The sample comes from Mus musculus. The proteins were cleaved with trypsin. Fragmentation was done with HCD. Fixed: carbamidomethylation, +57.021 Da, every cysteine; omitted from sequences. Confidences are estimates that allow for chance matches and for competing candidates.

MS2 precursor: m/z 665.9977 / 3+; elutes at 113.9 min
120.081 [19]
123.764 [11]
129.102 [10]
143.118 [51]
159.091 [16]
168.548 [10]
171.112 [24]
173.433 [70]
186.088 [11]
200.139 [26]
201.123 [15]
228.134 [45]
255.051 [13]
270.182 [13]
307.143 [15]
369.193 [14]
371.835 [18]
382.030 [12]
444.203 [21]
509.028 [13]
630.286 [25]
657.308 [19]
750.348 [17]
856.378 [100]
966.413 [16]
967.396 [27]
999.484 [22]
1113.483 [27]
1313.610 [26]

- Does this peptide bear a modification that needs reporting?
  No, none to report.

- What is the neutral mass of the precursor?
  Neutral mass = 3 × (m/z − 1.00728) = 1994.971 Da.

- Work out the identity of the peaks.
  307.143 [y2 +CK]; 444.203 [y3 +H]; 630.286 [y4 +W]; 856.378 [y6 +PE]; 1113.483 [y8 +EQ]; 1313.610 [y10 +SL]; 657.308 [y10^2]; 750.348 [y11^2 +W]; 171.112 [b2 +GL]; 270.182 [b3 +V]; 129.102 [y1-H2O]; 966.413 [y7-H2O]; 967.396 [y7-NH3]; 143.118 [a2]; 200.139 [internal VQ-CO]; 201.123 [internal SL]; 228.134 [internal VQ]; 159.091 [imm W]

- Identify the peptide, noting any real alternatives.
  1. GLVQVWSLEQPEWHCK | 0.99

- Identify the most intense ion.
  The peak at m/z 856.378 is the ion y6, which here means the last 6 residues (PEWHCK), charge 1+.

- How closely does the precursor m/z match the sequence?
  The mass error is +2.0 ppm, as the calculated m/z is 665.9964.

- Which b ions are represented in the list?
  b2 and b3.

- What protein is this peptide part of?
  WD repeat-containing protein WRAP73 (Wrap73, Q9JM98), residues 71 to 86.